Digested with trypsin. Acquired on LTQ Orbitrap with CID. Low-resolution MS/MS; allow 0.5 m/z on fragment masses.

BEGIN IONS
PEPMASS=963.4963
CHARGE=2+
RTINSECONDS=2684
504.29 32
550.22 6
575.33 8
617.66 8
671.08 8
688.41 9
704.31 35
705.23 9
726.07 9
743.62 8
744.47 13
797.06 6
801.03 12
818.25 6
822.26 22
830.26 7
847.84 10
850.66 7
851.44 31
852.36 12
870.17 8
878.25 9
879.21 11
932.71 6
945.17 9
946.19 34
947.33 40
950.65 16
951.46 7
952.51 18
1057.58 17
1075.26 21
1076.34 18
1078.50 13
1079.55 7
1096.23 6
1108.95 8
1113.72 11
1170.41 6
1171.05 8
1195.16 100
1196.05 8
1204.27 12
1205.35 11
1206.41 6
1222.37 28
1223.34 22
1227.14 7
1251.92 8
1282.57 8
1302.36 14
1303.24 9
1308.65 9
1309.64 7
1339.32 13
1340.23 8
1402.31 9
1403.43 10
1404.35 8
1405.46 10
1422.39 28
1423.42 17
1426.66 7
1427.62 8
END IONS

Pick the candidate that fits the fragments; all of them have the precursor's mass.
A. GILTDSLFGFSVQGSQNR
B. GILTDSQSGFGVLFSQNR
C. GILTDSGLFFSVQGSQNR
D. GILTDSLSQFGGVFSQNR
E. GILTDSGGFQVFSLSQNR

The answer is GILTDSGGFQVFSLSQNR, option E. How many b and y ions match? 8 for A, 6 for B, 7 for C, 6 for D and 15 for E.

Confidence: firm
Ions assigned:
mz,ion
504.29,y4
704.31,y6
851.44,y7
950.65,y8
1078.50,y9
1282.57,y11
1426.66,y13
1222.37,b12
830.26,b9-H2O
1057.58,b11-H2O
705.23,y6 iso1
852.36,y7 iso1
951.46,y8 iso1
1079.55,y9 iso1
1223.34,b12 iso1
1427.62,y13 iso1